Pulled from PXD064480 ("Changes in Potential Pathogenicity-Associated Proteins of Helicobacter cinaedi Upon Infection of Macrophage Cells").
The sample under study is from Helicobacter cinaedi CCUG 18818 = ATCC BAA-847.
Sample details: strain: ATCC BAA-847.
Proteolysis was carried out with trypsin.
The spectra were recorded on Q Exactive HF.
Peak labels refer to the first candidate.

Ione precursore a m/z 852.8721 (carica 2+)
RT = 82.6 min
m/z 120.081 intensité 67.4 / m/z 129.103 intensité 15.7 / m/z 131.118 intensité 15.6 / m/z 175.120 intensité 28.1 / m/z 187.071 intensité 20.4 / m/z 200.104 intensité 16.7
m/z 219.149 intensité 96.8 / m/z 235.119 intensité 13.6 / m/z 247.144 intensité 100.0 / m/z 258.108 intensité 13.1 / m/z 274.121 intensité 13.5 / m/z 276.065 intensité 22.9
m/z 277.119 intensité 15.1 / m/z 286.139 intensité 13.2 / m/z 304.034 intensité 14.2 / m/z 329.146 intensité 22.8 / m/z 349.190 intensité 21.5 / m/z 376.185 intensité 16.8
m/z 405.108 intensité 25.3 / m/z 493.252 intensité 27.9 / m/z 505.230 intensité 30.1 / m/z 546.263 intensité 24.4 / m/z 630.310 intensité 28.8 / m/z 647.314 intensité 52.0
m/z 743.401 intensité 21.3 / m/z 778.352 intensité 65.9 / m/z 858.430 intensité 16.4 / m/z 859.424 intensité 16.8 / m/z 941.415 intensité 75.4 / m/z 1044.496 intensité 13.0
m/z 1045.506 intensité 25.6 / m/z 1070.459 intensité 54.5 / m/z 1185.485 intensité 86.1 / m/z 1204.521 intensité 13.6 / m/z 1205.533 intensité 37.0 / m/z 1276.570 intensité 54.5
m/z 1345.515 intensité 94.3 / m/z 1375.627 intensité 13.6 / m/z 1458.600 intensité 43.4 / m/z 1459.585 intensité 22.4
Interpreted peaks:
175.120: y1 +R
546.263: y4 +NQE
647.314: y5 +T
778.352: y6 +M
941.415: y7 +Y
1070.459: y8 +E
1185.485: y9 +D
1345.515: y10 +C(cam)
1458.600: y11 +L
247.144: b2 +VF
219.149: a2
258.108: internal-QE
274.121: internal-LC(cam)
276.065: internal-C(cam)D
405.108: internal-C(cam)DE
120.081: imm F
Possible identities:
1. VFLC(cam)DEYMTNQER (prob. 0.99)
Molecular formula: C72H109N19O25S2; Monoisotopic mass: 1703.7283 Da; Bonds covered: 9 of 12; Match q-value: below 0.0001; Taxon: Helicobacter cinaedi; Precursor neutral mass: 1703.730 Da